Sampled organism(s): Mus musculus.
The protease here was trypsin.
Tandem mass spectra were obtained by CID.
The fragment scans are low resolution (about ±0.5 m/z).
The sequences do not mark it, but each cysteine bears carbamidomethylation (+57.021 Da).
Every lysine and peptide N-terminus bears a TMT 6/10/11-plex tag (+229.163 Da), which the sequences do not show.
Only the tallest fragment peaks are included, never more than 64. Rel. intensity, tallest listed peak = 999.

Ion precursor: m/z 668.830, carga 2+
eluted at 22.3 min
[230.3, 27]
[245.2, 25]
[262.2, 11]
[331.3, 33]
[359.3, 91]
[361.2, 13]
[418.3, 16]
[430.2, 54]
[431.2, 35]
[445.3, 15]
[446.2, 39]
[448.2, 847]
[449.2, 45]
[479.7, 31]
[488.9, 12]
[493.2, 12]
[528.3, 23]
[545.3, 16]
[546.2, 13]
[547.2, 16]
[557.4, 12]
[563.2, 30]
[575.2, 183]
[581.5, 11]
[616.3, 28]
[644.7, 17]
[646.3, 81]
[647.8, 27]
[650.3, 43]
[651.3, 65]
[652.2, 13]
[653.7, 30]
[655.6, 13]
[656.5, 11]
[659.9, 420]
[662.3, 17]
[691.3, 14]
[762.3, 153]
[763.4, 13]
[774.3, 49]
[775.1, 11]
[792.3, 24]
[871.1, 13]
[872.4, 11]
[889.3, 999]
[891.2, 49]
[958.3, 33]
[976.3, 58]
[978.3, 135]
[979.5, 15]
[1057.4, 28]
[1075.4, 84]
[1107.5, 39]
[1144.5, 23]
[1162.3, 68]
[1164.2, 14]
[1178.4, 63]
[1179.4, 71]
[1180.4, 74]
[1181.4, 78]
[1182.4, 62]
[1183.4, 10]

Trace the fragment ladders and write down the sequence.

The precursor is at m/z 668.830, its charge is 2+, and its neutral mass is 1335.645 Da.

y ladder as read from the C-terminus, with water plus a proton (19.018) as the base:
y? 448.2: +429.2 = an open gap
y? 563.2: +115.0 = D
y? 762.3: +199.1 = a gap that could be A + Q
y? 891.2: +128.9 = E
y? 978.3: +87.1 = S
Step from the final y ion to the whole peptide (MH+): 358.4 = E with the terminal +229.16

b ions: N-terminus first, starting mass one proton (1.007):
b1 359.3: +358.3 = E with the terminal +229.16
b3 575.2: +215.9 = a gap that could be D + T, or E + S
b4 646.3: +71.1 = A
b5 774.3: +128.0 = Q
b6 889.3: +115.0 = D
b7 976.3: +87.0 = S
b8 1075.4: +99.1 = V
b9 1162.3: +86.9 = S
Final b -> MH+ less water: 156.3 = R

The peptide in the match is ESEAQDSVSR, at 1335.647 Da by calculation.

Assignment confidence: confident, 99%
Labelled peaks: 448.2 = y4 | 563.2 = y5 | 762.3 = y7 | 891.2 = y8 | 978.3 = y9 | 359.3 = b1 | 575.2 = b3 | 646.3 = b4 | 774.3 = b5 | 889.3 = b6 | 976.3 = b7 | 1075.4 = b8 | 1162.3 = b9 | 430.2 = y4-H2O | 958.3 = b7-H2O | 1057.4 = b8-H2O | 1144.5 = b9-H2O | 659.9 = precursor-H2O++ | 449.2 = y4 isotope | 763.4 = y7 isotope | 775.1 = b5 isotope